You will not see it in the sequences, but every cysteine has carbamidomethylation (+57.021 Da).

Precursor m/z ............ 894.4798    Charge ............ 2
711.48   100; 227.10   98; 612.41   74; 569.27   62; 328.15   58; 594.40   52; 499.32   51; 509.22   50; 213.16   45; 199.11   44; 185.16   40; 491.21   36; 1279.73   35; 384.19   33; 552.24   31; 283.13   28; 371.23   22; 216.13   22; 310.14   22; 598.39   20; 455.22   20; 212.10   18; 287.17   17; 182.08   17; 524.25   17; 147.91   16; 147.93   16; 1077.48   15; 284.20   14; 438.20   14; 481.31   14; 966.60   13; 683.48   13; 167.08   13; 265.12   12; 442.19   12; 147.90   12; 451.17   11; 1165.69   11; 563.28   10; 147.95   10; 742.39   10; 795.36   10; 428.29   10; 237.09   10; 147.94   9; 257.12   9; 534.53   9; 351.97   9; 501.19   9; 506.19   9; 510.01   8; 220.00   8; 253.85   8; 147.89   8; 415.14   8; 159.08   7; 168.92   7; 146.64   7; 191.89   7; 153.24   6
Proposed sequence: IVASKLVPSAQANPETY (prob. 0.99)
Modified residues: none
Calculated monoisotopic mass: 1786.9465 Da
Precursor mass error: -0.8 ppm
Explained intensity: 77%
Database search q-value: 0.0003
Protein: Moesin/ezrin/radixin homolog 1 (frm-1, G5EEG8)
Location: 168-184
Peak identities: 159.08 (internal AS), 182.08 (y1), 185.16 (a2), 199.11 (internal PE-CO), 212.10 (internal NP), 213.16 (b2), 216.13 (internal SK), 227.10 (internal PE), 265.12 (y2-H2O), 283.13 (y2), 284.20 (b3), 287.17 (internal ASK), 310.14 (internal PET-H2O), 328.15 (internal PET), 371.23 (b4), 384.19 (internal PSAQ), 428.29 (internal SKLV), 442.19 (internal NPET), 455.22 (internal PSAQA), 481.31 (b5-H2O), 491.21 (y4-H2O), 499.32 (b5), 509.22 (y4), 569.27 (internal PSAQAN), 594.40 (b6-H2O), 612.41 (b6), 683.48 (a7), 711.48 (b7), 966.60 (b10), 1077.48 (y10), 1165.69 (b12), 1279.73 (b13)

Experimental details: Organism of origin: Caenorhabditis elegans. Recorded for this sample: strain: syp-4::ha(ie29); gfp::cosa-1(meIs8); genotype: HA-tagged SYP-4, GFP-tagged COSA-1; material: meiotic nuclei from germline; time: young adult (48 hours after L1); medium: peptone-enriched nematode growth medium with E. coli OP50; treatment: bait: anti-HA antibody (SYP-4::HA); extract: anti-HA immunoprecipitation, in-gel digestion. Protein cleavage by chymotrypsin.